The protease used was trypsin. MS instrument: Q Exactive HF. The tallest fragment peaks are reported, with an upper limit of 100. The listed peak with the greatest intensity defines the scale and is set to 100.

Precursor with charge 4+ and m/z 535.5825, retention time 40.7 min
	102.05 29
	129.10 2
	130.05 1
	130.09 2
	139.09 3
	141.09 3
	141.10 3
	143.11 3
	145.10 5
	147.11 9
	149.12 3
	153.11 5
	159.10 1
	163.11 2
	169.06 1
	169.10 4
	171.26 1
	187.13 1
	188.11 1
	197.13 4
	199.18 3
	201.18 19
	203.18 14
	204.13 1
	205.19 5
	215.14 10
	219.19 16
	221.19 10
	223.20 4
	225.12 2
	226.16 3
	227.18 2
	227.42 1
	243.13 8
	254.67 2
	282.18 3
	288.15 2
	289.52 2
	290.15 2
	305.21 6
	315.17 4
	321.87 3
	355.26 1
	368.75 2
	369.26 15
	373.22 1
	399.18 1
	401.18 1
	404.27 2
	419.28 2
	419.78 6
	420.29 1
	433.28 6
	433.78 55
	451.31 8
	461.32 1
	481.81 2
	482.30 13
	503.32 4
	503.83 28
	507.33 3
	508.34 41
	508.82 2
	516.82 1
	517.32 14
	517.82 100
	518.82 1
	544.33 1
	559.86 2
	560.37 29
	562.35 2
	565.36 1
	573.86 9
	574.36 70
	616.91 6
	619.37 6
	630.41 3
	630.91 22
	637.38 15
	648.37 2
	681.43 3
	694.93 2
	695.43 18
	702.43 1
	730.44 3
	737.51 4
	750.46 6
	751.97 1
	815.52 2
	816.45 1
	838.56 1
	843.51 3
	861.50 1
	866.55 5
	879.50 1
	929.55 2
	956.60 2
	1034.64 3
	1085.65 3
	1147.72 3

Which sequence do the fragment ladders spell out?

The precursor m/z of 535.5825 at charge 4+ translates to a neutral mass of 2138.301 Da.

Starting from water plus a proton (19.018), the y series reads from the C-terminus:
y1 451.31: +432.29 = K(+304.21)
y2 508.34: +57.03 = G
y3 637.38: +129.04 = E
y4 750.46: +113.08 = L/I
y5 879.50: +129.04 = E
Gap between the last y ion and the whole peptide (MH+): 1259.81 = a gap that this step does not resolve

Reading from the N-terminal end, the b series starts at a proton (1.007):
b1 737.51: +736.50 = K(+304.21) with the terminal +304.21
b2 866.55: +129.04 = E
b4 1034.64: +168.09 = a gap that fits A + P (order open)
b5 1147.72: +113.08 = L/I

Between the cleavages of b 1147.72 and y 879.50, by the precursor mass: 113.10 = L/I

Sequence with mass gaps: (itraq8)-K(itraq8)E[gap 168.09]LLELEGK(itraq8). L is written for L/I.

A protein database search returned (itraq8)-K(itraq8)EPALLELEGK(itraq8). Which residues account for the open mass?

Gap 168.09 -> PA (168.090)
The peptide's calculated mass is 2138.308 Da.

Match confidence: 99%
Interpreted peaks:
517.82 b4++
574.36 b5++
433.78 b2++
508.34 y2
102.05 E immonium
630.91 b6++
695.43 b7++
369.26 b1++
637.38 y3
482.30 b3++
243.13 int. LE
451.31 y1
619.37 y3-H2O
750.46 y4
305.21 intact tag
866.55 b2
737.51 b1
169.10 int. PA
141.10 int. PA-CO
226.16 y1++
282.18 int. PAL
1034.64 b4
199.18 int. LL-CO
1147.72 b5
225.12 int. LE-H2O
254.67 y2++
227.18 int. LL
508.82 b4-H2O++
861.50 y5-H2O
751.97 b8++
565.36 b5-H2O++
544.33 y7-H2O++
879.50 y5
838.56 a2